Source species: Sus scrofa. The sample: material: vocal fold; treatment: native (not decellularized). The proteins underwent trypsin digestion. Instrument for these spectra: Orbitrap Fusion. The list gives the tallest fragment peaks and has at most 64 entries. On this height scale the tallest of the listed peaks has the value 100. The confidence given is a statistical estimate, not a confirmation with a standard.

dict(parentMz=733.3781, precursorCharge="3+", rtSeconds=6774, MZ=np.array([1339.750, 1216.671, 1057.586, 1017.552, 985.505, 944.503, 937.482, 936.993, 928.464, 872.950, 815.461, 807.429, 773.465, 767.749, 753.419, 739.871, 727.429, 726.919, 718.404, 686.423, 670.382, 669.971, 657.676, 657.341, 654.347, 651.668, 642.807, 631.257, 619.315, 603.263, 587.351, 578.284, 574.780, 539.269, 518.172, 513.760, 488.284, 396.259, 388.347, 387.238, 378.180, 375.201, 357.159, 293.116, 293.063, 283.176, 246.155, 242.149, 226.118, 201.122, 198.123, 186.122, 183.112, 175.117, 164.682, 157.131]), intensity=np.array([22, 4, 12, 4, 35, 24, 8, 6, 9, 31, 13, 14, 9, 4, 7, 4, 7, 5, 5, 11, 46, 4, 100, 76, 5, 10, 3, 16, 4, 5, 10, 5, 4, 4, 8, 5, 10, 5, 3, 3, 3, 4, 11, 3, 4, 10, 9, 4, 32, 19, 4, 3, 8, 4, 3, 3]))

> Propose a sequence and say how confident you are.
EVPQMC(cm)IPGKIEEVVLEAR (0.99)

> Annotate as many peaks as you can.
175.117 = y1, 186.122 = int(GK), 198.123 = int(PQ-CO), 201.122 = a2, 226.118 = int(PQ), 246.155 = y2, 283.176 = int(PGK), 293.063 = int(MC(cm)), 357.159 = int(PQM), 375.201 = y3, 396.259 = int(IPGK), 488.284 = y4, 518.172 = int(PQMC(cm)), 587.351 = y5, 631.257 = int(PQMC(cm)I), 654.347 = int(PGKIEE), 657.341 = y17^3, 657.676 = y17^3 isotope, 670.382 = y12^2, 686.423 = y6, 718.404 = y13-NH3^2, 726.919 = y13^2, 807.429 = y14^2, 815.461 = y7, 872.950 = y15^2, 928.464 = y16-NH3^2, 944.503 = y8, 985.505 = y17^2, 1057.586 = y9, 1339.750 = y12